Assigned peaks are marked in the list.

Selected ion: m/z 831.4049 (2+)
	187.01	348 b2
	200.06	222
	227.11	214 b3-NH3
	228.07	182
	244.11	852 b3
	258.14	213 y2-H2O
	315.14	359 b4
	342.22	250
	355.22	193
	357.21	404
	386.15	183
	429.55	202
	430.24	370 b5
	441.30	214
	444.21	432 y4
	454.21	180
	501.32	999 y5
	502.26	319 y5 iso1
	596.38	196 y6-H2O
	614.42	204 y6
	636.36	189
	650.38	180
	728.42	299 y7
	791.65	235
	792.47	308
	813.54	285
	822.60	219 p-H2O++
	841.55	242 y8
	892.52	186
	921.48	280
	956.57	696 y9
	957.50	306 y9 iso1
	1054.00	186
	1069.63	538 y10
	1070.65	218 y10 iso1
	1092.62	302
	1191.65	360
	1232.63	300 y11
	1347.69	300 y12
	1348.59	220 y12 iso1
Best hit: DAGADYLDLNIGPAEK - 99%
PTMs: none
Chemical formula: C72H112N18O27
Monoisotopic mass: 1660.7944 Da
Precursor mass error: +0.5 ppm
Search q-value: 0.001

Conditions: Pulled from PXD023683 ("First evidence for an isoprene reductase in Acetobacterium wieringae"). Conditions of this sample: organism: enrichment culture (Acetobacterium wieringae and Comamonas sp.); material: cells; medium: H2/bicarbonate minimal medium; treatment: no isoprene; time: 10 days. Protein cleavage by trypsin. Mass spectrometer: Orbitrap Fusion Lumos. Fragmentation method: HCD. Fragment tolerance: 0.5 m/z.